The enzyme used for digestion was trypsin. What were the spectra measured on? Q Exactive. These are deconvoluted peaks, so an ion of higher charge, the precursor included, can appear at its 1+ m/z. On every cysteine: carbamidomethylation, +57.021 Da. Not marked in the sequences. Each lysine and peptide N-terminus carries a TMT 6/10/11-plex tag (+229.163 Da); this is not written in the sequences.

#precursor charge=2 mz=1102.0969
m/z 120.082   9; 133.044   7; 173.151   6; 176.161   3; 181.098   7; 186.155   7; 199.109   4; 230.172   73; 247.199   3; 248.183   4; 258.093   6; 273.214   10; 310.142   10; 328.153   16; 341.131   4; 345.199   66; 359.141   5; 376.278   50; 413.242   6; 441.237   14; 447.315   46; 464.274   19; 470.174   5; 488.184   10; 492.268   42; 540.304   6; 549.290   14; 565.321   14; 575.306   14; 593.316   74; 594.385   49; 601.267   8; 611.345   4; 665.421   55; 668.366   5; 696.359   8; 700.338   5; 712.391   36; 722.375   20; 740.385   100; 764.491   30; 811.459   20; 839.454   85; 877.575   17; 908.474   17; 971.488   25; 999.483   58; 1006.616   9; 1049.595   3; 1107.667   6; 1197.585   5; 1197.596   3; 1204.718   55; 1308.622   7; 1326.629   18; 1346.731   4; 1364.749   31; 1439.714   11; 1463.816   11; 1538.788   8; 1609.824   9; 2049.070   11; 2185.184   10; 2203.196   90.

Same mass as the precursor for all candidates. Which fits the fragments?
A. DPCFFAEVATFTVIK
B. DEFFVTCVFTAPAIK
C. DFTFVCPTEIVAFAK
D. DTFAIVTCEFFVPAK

Candidate C.

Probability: 0.99
Ion assignments: {"376.278": "y1", "447.315": "y2", "594.385": "y3", "665.421": "y4", "764.491": "y5", "877.575": "y6", "1006.616": "y7", "1107.667": "y8", "1204.718": "y9", "1364.749": "y10", "1463.816": "y11", "345.199": "b1", "492.268": "b2", "593.316": "b3", "740.385": "b4", "839.454": "b5", "999.483": "b6", "1197.585": "b8", "1326.629": "b9", "1439.714": "b10", "1538.788": "b11", "1609.824": "b12", "1346.731": "y10-H2O", "575.306": "b3-H2O", "722.375": "b4-H2O", "1308.622": "b9-H2O", "464.274": "a2", "565.321": "a3", "712.391": "a4", "811.459": "a5", "971.488": "a6", "2203.196": "prec", "181.098": "PT-H2O internal", "199.109": "PT internal", "258.093": "CP internal", "310.142": "PTE-H2O internal", "328.153": "PTE internal", "341.131": "CPT-H2O internal", "359.141": "CPT internal", "413.242": "EIVA internal", "441.237": "PTEI internal", "488.184": "CPTE internal", "540.304": "PTEIV internal", "611.345": "PTEIVA internal", "120.082": "immonium F", "133.044": "immonium C(cam)", "230.172": "whole tag"}